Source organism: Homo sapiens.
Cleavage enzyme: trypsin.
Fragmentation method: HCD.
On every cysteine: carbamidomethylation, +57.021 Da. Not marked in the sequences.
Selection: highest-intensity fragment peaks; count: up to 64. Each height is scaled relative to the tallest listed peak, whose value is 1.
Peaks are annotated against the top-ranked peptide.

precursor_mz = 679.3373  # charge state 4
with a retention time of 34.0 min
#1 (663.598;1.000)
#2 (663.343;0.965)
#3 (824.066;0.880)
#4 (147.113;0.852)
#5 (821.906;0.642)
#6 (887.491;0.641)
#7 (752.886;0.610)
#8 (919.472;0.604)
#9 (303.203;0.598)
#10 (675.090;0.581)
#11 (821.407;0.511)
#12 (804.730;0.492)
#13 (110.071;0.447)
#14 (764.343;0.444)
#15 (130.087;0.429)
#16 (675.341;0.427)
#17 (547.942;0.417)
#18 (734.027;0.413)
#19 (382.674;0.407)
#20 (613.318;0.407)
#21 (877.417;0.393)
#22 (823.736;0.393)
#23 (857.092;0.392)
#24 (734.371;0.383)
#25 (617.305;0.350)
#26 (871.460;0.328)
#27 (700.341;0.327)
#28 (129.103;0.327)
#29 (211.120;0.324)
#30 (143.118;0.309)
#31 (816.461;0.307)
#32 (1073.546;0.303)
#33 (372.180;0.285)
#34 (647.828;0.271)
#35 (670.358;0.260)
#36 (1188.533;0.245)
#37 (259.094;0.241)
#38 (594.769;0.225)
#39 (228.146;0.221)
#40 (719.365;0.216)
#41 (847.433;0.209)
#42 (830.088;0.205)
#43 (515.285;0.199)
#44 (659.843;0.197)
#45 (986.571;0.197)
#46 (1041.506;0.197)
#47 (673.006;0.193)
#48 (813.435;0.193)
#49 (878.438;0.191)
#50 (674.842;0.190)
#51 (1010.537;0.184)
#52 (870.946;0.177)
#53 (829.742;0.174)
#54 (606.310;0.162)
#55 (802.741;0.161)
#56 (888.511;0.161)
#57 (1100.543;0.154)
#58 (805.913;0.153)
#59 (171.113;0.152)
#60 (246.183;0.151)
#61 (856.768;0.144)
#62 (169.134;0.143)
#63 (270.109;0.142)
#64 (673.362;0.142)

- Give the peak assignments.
  147.113 = y(1) +K; 246.183 = y(2) +V; 303.203 = y(3) +G; 515.285 = y(5) +PD; 752.886 = y(13) 2+; 821.407 = y(14) 2+ +H; 547.942 = y(14) 3+; 870.946 = y(15) 2+ +V; 919.472 = y(16) 2+ +P; 613.318 = y(16) 3+; 829.742 = y(21) 3+; 228.146 = b(2) +AR; 617.305 = b(5) +PEY; 764.343 = b(6) +M(+15.99); 382.674 = b(6) 2+; 877.417 = b(7) +L; 1073.546 = b(9) +PV; 700.341 = b(17) 3+; 1100.543 = b(18) 2+ +T; 734.027 = b(18) 3+; 804.730 = b(20) 3+ +PD; 823.736 = b(21) 3+ +G; 129.103 = y(1)-H2O; 130.087 = y(1)-NH3; 211.120 = b(2)-NH3; 1041.506 = b(17)-NH3 2+; 663.343 = precursor-CH4SO 4+; 674.842 = precursor-H2O 4+; 675.090 = precursor-NH3 4+; 270.109 = internal PDG; 110.071 = H immonium; 663.598 = precursor-CH4SO 4+ iso1; 675.341 = precursor-NH3 4+ iso1; 821.906 = y(14) 2+ iso1; 824.066 = b(21) 3+ iso1

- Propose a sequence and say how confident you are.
  ARPEYM(+15.99)LPVHFYGRVEHTPDGVK
Confidence in the match: 90%
Alternatives: none found
Further peaks fit a co-eluting peptide: EELVAAVEDVRK, charge 2, m/z 679.37; its peaks: 259.094 = b(2); 372.180 = b(3); 816.461 = y(7); 887.491 = y(8); 986.571 = y(9)